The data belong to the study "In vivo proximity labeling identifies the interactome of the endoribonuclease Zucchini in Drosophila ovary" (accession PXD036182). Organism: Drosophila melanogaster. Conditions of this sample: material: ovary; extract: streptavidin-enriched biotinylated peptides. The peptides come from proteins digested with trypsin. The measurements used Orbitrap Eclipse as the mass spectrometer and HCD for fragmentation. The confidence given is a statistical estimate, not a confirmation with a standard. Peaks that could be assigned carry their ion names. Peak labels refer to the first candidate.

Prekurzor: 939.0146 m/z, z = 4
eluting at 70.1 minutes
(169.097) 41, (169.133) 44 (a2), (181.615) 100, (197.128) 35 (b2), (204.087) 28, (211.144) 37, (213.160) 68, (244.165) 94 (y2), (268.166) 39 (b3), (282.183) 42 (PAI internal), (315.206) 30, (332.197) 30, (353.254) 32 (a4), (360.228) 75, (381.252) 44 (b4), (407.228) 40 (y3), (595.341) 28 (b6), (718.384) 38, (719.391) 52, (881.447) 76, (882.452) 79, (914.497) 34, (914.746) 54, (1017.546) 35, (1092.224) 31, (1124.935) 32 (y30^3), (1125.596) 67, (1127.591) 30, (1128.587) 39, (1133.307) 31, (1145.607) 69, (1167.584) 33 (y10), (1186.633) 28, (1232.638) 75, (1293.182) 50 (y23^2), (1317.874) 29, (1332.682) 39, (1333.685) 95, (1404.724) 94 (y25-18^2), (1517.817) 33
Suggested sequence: VPAIVDGKFQLGESVSIVRYLADKGVFSEQLYPK
How sure: 60%
Runners-up: something else (prob. 40%)
Measured neutral mass: 3752.029 Da